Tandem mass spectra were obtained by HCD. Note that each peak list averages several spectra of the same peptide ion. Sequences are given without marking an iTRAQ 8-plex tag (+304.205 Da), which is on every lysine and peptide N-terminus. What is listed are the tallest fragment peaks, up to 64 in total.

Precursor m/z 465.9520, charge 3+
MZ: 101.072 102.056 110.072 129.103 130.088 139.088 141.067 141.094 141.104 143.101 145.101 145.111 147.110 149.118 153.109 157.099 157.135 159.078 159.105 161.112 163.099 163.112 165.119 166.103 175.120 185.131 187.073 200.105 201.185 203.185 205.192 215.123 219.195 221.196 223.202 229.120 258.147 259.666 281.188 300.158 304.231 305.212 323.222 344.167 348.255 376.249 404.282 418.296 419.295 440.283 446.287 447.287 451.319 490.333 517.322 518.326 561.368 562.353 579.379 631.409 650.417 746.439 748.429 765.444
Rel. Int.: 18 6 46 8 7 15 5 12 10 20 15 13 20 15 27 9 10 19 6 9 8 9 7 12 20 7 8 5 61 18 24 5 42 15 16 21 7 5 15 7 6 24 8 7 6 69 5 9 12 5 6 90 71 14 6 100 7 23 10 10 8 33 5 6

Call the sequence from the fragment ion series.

The precursor at m/z 465.9520 with charge 3+ has a neutral mass of 1394.834 Da.

y series | from C-terminus | start H2O + H+ (19.018):
y1 451.319: +432.301 = K(+304.21)
y2 579.379: +128.060 = Q
y3 650.417: +71.038 = A
y4 765.444: +115.027 = D
MH+ - last y ion: 630.40 = residues not identified by this step

The b ions, taken from the N-terminus, build up from a proton (1.007):
b1 376.249: +375.242 = A with the terminal +304.21
b2 447.287: +71.038 = A
b3 518.326: +71.039 = A
b4 631.409: +113.083 = L/I
b5 746.439: +115.030 = D
How far from the last b ion to MH+ minus water? 631.39 = residues not identified by this step

The spectrum matches AAALDAQK, whose calculated mass is 1394.834 Da. Note that the steps do not separate L from I.

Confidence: 0.99
Fragment ions:
451.319	y1
579.379	y2
650.417	y3
765.444	y4
376.249	b1
447.287	b2
518.326	b3
631.409	b4
746.439	b5
561.368	y2-H2O
562.353	y2-NH3
348.255	a1
419.295	a2
490.333	a3
157.135	int AL-CO
159.078	int DA-CO
185.131	int AL
187.073	int DA
200.105	int AQ
229.120	int LD
300.158	int ALD
101.072	imm. Q
305.212	cleaved tag